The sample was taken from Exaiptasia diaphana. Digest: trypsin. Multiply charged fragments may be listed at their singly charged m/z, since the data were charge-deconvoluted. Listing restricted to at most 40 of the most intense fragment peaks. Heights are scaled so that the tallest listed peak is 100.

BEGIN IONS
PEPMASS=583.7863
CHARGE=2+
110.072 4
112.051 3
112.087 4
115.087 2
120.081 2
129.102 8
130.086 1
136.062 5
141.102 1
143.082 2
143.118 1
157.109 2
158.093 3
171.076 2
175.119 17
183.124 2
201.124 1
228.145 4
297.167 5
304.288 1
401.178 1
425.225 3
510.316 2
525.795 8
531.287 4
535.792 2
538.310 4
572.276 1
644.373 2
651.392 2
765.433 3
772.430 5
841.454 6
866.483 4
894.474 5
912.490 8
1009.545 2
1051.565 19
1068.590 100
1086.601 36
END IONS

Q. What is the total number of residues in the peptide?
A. Residues: 9.

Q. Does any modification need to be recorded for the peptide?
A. Yes, the peptide is modified: phosphorylation on S3.

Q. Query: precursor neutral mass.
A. Using (m/z − 1.00728) × 2, the mass is 1165.558 Da.

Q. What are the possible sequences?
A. RAS(+79.97)QILNER
Reliability: 99%
Close rivals: none in contention

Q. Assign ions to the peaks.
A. 112.09 = imm. R-NH3 | 157.11 = y1-H2O | 158.09 = y1-NH3 | 175.12 = y1 | 228.15 = b2 | 297.17 = b3-H3PO4 | 401.18 = y3-NH3 | 425.23 = b4-H3PO4 | 531.29 = y4 | 538.31 = b5-H3PO4 | 644.37 = y5 | 651.39 = b6-H3PO4 | 765.43 = b7-H3PO4 | 772.43 = y6 | 841.45 = y7-H3PO4 | 894.47 = b8-H3PO4 | 912.49 = y8-H3PO4